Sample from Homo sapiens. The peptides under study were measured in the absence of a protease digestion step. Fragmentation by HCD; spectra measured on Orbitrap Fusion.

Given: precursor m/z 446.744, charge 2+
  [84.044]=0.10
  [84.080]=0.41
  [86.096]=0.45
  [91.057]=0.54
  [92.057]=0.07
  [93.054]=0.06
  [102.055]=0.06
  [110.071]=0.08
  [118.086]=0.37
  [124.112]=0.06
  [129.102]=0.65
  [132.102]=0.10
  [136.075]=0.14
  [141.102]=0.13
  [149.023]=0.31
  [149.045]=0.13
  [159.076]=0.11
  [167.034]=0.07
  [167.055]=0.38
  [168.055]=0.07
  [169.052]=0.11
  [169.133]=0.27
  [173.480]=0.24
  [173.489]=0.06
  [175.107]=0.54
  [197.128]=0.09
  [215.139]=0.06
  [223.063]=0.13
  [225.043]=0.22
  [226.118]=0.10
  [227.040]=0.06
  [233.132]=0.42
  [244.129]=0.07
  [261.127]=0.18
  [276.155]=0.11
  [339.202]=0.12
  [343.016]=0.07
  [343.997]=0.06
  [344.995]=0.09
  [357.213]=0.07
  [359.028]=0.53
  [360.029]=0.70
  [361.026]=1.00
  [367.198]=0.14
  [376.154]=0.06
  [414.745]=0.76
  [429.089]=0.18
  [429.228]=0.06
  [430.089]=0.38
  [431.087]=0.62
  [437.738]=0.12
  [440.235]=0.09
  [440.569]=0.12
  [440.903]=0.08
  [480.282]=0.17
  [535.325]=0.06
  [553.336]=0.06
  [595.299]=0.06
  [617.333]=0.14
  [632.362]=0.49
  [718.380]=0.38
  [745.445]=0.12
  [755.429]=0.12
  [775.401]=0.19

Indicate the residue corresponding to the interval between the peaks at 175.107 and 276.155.
Between the peaks lies a gap of 101.048, matching threonine (T), for which the residue mass is 101.048.

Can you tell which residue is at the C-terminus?
Valine, symbol V.

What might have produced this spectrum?
M[Oxidation]LDKLTGV - confident, 99%

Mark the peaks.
{"84.080": "imm K-17", "86.096": "imm L/I", "118.086": "y(1)", "175.107": "y(2)", "197.128": "b(2)-64", "233.132": "a(2)", "261.127": "b(2)", "276.155": "y(3)", "357.213": "int LDK", "376.154": "b(3)", "414.745": "precursor-64^2", "437.738": "precursor-18^2", "553.336": "b(5)-64", "617.333": "b(5)", "632.362": "y(6)", "718.380": "b(6)", "745.445": "y(7)", "775.401": "b(7)"}